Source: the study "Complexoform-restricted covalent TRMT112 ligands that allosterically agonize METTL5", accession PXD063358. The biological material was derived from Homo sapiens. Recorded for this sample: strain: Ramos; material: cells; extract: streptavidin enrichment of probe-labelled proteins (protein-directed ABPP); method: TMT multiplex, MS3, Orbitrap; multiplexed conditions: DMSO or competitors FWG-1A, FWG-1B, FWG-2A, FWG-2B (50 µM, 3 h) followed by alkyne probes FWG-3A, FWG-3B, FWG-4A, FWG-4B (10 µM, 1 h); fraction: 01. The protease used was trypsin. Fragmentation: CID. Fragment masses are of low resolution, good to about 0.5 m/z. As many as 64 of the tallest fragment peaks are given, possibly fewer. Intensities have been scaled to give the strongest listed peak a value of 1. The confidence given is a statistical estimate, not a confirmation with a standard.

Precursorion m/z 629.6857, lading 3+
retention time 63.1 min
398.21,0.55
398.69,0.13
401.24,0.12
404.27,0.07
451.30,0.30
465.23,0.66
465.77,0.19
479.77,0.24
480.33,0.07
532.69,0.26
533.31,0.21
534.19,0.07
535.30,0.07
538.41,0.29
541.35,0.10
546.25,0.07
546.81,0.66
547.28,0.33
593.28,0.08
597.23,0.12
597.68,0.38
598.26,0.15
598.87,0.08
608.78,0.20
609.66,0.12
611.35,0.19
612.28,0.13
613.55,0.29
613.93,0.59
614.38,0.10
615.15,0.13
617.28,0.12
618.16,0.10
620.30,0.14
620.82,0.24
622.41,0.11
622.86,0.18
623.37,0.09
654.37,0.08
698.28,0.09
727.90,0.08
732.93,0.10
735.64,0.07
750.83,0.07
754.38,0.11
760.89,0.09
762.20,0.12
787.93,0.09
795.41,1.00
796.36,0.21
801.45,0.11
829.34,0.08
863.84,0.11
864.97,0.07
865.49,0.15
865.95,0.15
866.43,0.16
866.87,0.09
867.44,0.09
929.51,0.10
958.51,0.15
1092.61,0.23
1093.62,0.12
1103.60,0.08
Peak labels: y4^2 = 398.21 | b4^2 = 401.24 | b1 = 404.27 | y1 = 451.30 | b5^2 = 465.23 | y5^2 = 479.77 | y2 = 538.41 | b2 = 541.35 | b6^2 = 546.81 | y7^2 = 617.28 | b3 = 654.37 | y3 = 698.28 | y4 = 795.41 | y4 M+1 = 796.36 | b4 = 801.45 | b5 = 929.51 | y5 = 958.51 | b6 = 1092.61 | b6 M+1 = 1093.62
Proposed peptide: [TMTpro]-VHLFQYPC[Carbamidomethyl]SK[TMTpro] (secure)
Modifications: a TMTpro tag on the N-terminus, carbamidomethylation on C8 and a TMTpro tag on K10
Precursor mass error: -0.9 ppm
Matched intensity: 44%
Neutral mass: 1886.035 Da